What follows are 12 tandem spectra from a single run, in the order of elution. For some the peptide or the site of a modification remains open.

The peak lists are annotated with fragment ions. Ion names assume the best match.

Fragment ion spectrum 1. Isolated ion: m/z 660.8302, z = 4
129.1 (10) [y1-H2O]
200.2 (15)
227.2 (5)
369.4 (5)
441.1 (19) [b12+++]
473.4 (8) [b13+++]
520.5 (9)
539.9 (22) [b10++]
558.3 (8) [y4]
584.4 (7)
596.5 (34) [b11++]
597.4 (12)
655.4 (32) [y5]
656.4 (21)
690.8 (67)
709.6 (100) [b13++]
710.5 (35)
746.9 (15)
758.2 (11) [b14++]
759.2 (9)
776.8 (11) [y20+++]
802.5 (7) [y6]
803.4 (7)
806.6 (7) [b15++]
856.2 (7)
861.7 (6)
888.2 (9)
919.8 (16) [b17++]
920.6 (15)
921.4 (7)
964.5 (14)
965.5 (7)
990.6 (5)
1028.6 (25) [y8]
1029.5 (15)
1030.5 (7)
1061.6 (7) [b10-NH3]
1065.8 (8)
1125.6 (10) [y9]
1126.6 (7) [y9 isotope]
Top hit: VPDRGGRPNEIEPPPPEM(ox)PPWQK at M+1
ID confidence: moderate, 70%
Could also be: VPDRGGRPN(deam)EIEPPPPEM(ox)PPWQK, very low, 10%; anything else, very low, 20%
The 1 Da shift has two readings: isotope or deamidation.

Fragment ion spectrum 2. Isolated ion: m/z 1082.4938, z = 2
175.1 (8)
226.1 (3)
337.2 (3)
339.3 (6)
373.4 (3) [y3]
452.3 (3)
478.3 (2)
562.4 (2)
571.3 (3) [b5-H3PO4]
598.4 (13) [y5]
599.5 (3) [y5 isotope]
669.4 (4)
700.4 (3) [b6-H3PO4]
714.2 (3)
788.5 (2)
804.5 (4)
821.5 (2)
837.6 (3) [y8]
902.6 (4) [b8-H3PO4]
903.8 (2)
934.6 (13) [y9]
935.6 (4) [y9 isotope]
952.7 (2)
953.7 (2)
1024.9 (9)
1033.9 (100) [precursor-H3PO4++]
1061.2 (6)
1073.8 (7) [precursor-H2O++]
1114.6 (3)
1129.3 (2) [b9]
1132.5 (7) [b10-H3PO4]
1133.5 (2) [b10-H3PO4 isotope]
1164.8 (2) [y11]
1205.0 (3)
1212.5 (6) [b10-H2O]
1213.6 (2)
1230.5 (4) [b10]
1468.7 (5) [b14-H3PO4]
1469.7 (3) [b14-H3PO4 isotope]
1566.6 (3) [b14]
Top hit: RESES(ph)ESDETPPAAPQLIK
ID confidence: low, 40%
Could also be: RES(ph)ESESDETPPAAPQLIK, very low, 30%; RESESES(ph)DETPPAAPQLIK, very low, 25%
Positional isomers that this scan does not fully resolve.
Protein: H/ACA ribonucleoprotein complex subunit DKC1 (DKC1, O60832)

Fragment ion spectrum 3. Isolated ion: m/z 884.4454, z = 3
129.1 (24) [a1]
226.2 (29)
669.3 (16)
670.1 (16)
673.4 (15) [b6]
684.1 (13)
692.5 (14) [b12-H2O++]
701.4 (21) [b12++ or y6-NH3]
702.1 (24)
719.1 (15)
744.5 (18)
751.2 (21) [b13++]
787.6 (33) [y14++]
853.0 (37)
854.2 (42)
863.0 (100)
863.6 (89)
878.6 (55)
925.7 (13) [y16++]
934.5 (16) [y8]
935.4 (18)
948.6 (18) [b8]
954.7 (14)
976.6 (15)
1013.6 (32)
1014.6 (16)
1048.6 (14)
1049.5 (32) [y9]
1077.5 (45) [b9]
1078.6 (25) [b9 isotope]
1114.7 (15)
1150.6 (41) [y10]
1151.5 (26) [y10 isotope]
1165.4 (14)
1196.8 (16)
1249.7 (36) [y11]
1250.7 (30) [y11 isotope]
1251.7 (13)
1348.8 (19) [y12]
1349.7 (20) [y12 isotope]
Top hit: RGVFNVQM(ox)EPKVVTDTDETELAR at M+1
ID confidence: high, 90%
Chemical formula: C112H184N32O40S
Share of listed intensity explained: 42%
Protein: Eukaryotic translation initiation factor 2 subunit 1 (EIF2S1, P05198)
Order taken from the database: R1-V6, P10-K11, T16-R23

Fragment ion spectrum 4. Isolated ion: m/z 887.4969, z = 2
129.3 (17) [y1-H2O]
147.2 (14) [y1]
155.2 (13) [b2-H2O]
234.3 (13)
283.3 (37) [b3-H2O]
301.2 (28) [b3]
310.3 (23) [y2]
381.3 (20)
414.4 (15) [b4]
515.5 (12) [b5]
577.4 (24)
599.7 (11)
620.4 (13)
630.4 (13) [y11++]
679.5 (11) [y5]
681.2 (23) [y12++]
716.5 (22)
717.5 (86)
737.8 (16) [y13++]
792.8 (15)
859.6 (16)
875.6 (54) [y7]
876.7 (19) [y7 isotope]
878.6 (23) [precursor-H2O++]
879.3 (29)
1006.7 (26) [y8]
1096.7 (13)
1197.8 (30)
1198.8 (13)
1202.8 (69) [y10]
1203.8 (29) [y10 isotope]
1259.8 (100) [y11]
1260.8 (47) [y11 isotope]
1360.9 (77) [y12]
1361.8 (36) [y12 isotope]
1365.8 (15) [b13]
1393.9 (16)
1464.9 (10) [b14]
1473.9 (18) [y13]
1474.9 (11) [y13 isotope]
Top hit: ATQLTGPVMPVRNVYK
ID confidence: high, 90%
Chemical formula: C79H132N22O22S
Share of listed intensity explained: 70%
Protein: Large ribosomal subunit protein eL13 (RPL13, P26373)
Order taken from the database: A1-Q3, P7-V8, P10-V11, R12-N13

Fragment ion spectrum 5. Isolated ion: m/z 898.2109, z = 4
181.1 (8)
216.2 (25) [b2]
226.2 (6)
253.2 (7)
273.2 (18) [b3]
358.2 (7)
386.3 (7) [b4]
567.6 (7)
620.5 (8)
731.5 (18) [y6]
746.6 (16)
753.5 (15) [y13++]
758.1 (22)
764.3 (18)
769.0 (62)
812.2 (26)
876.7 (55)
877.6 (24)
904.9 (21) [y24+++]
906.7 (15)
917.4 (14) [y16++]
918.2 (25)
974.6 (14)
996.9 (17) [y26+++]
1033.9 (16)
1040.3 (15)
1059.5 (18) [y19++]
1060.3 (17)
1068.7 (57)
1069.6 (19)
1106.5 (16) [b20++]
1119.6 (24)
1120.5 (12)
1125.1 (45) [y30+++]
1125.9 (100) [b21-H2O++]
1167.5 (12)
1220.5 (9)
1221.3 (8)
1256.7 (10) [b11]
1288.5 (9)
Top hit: SQGLSQLYHNQSQGLLSQLQGQSKDMPPRFSK at M+2
ID confidence: moderate, 80%
Could also be: anything else, very low, 20%

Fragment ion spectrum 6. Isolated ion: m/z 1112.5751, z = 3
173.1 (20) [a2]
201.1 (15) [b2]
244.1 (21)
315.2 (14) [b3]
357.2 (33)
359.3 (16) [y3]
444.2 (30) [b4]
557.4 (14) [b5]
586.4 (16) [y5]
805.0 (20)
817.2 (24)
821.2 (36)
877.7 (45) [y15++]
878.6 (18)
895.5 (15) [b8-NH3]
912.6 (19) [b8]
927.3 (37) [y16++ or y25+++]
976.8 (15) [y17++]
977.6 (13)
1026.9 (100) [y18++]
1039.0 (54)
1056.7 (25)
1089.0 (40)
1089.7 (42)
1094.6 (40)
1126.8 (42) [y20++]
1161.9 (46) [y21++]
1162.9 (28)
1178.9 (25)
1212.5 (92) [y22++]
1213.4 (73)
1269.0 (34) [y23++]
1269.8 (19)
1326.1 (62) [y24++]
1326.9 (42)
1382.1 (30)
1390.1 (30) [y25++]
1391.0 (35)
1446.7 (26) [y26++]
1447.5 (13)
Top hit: TVNELQNLTAAEVVVPRDQTPDEN(deam)DQVIVK
ID confidence: low, 50%
Could also be: TVNELQNLTAAEVVVPRDQ(deam)TPDENDQVIVK, very low, 30%; anything else, very low, 20%
Positional isomers that this scan does not fully resolve.

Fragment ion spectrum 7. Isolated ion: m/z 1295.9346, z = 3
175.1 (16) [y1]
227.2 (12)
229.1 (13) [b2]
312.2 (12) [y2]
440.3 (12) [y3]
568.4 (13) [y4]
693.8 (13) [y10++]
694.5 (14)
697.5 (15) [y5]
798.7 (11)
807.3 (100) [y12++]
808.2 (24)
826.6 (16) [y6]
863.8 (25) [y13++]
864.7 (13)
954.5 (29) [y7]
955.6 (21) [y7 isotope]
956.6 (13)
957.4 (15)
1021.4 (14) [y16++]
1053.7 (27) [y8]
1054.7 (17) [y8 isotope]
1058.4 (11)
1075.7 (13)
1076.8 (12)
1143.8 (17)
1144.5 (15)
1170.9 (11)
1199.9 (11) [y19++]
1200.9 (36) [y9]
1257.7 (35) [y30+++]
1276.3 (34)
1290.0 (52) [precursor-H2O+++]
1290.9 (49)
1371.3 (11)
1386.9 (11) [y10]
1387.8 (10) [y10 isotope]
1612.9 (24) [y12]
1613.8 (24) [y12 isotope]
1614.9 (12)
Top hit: DLIDNSFNRYTFNEDEGELPEWFVQEEKQHR at M+1
ID confidence: very high, 98%
Chemical formula: C172H246N46O58
Share of listed intensity explained: 66%
Protein: pre-rRNA 2'-O-ribose RNA methyltransferase FTSJ3 (FTSJ3, Q8IY81)
Order taken from the database: I3-F12, N13-D15, E16-E18, P20-E21

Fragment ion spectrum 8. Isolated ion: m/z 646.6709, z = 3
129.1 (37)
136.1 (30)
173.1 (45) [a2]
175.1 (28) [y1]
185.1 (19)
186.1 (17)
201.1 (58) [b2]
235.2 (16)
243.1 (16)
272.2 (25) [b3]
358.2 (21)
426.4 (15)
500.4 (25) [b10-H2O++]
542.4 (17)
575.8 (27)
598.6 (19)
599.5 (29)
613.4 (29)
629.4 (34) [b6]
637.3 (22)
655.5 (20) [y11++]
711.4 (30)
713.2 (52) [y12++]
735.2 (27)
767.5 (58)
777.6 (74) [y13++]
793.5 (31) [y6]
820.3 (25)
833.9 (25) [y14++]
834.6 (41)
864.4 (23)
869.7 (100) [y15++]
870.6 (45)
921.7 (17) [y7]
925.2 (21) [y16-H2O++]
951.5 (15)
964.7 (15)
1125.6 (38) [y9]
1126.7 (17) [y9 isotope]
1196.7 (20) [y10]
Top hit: AQ(deam)ALEDLAGFKELFQTR
ID confidence: very high, 98%
Chemical formula: C87H136N22O28
Share of listed intensity explained: 51%
Protein: Proliferation marker protein Ki-67 (MKI67, P46013)
Order taken from the database: A1-Q2, G9-F10, E12-T16

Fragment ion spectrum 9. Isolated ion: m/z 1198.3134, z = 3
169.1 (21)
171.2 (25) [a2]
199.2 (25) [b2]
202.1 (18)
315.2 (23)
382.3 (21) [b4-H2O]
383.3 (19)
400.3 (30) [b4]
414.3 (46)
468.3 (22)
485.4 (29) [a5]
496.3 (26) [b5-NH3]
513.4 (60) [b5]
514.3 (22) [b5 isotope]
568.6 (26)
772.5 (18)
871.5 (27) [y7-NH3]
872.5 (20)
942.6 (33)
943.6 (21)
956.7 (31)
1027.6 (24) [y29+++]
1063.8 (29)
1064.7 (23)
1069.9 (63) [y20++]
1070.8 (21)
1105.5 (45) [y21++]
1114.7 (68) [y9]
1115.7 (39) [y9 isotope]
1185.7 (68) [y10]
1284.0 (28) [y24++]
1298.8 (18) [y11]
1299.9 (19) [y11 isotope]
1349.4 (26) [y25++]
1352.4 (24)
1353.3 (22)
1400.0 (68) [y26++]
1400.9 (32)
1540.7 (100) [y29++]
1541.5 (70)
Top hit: VVSNLPAITMEEVAPVSVSDAALLAPEEIKEKNK at M+1
ID confidence: high, 90%
Chemical formula: C158H267N39O53S
Share of listed intensity explained: 62%
Protein: U3 small nucleolar ribonucleoprotein protein MPP10 (MPHOSPH10, O00566)
Order taken from the database: S3-N4, P6-I8, E11-V13, P15-L23, P26-K34

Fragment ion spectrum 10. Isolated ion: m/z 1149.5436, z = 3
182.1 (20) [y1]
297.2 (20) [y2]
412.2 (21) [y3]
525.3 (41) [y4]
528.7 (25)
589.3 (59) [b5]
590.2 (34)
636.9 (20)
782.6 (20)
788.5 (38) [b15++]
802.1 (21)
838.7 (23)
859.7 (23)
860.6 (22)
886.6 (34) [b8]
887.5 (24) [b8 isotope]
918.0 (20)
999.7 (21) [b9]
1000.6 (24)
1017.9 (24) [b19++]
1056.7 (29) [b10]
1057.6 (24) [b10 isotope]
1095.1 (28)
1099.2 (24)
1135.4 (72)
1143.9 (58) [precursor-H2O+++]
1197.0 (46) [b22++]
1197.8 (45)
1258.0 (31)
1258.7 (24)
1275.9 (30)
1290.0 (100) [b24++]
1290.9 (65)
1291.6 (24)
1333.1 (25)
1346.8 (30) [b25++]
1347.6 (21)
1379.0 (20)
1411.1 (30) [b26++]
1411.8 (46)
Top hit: M(ox)VRADPSLLGFSVN(deam)ASSERLNMGEIETLDDY
ID confidence: moderate, 65%
Could also be: M(ox)VRADPSLLGFSVNASSERLN(deam)MGEIETLDDY, very low, 5%; anything else, very low, 30%
Positional isomers that this scan does not fully resolve.

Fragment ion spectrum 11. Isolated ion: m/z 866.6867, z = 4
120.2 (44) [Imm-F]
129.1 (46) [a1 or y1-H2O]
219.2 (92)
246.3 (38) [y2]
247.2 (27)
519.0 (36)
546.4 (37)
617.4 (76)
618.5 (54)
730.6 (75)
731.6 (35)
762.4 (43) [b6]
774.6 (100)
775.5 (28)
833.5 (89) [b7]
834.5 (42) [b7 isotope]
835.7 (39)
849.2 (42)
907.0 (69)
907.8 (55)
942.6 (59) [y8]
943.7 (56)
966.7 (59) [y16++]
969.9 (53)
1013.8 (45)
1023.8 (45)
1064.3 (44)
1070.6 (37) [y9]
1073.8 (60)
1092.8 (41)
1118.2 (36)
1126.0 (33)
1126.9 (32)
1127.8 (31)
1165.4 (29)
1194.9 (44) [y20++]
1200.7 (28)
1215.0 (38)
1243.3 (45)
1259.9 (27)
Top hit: REM(ox)DDVAIEDEVLEQLFKDTKPELEIDVK at M+1
ID confidence: high, 85%
Could also be: anything else, very low, 15%
Chemical formula: C150H244N36O55S
Share of listed intensity explained: 26%
Protein: Nibrin (NBN, O60934)
Order taken from the database: R1-V6, I8-E9, D10-L13, E14-T20, P22-D27, V28-K29

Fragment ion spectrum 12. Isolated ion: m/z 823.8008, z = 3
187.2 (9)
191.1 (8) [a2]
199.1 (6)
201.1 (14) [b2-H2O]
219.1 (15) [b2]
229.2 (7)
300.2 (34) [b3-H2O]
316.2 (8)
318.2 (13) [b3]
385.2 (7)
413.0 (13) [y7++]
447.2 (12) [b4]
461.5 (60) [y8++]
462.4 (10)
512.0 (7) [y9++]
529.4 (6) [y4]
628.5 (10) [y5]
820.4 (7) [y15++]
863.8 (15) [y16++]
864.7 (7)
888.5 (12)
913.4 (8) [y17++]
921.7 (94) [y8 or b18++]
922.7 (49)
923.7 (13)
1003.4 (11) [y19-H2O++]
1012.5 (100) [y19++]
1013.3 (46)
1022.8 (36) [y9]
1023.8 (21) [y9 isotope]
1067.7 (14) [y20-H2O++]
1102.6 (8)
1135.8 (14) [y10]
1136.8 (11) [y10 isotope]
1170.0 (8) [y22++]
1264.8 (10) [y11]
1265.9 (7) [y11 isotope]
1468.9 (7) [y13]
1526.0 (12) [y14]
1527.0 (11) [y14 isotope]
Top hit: MSVQ(deam)PTVSLGGFEITPPVVLRLK
ID confidence: low, 60%
Could also be: MSVQPTVSLGGFEITPPVVLRLK at M+1, very low, 30%
The 1 Da shift has two readings: isotope or deamidation.
Protein: Nucleophosmin (NPM1, P06748)

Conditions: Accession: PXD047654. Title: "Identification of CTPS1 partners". Organism: Homo sapiens. Sample details: strain: HEK293T; material: cells; extract: GFP-Trap immunoprecipitate, on-bead tryptic digest. The digest was prepared with trypsin. These are HCD spectra acquired on Orbitrap Fusion. Fragment tolerance: 0.5 m/z.